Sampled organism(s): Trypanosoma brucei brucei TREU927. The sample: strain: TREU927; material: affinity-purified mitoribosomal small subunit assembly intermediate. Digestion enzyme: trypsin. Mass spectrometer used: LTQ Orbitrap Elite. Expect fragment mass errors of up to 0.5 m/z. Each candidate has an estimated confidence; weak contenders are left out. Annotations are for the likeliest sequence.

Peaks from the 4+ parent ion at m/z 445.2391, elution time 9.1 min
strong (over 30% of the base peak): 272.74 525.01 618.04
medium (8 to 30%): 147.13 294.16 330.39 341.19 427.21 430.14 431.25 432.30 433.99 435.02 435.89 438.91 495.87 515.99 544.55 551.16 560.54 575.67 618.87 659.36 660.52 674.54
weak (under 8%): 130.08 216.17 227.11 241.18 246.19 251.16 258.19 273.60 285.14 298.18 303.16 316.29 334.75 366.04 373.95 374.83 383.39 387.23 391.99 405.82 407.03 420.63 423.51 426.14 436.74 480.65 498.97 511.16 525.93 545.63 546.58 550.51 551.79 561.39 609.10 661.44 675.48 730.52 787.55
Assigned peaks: 147.13: y1 | 241.18: b2-NH3 | 258.19: b2 | 272.74: y4++ | 294.16: y2 | 330.39: y5++ | 334.75: b6++ | 431.25: y3 | 432.30: y3 isotope | 438.91: b8-H2O++ | 515.99: b10-H2O++ | 525.01: b10++ | 560.54: b11++ | 618.04: b12++ | 659.36: y5 | 674.54: b13++ | 730.52: y6 | 787.55: y7
Candidate peptides:
  TRKPQGPEPGADIHFK 99%
Modified residues: none; Molecular formula: C79H124N24O23; Theoretical neutral mass: 1776.9271 Da; Explained intensity: 56%; Backbone bonds with an ion: 9 of 15; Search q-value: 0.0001; Organism: Trypanosoma brucei; Observed mass: 1776.927 Da; Stretches of unproven order: T1-R2, K3-G6, P7-P9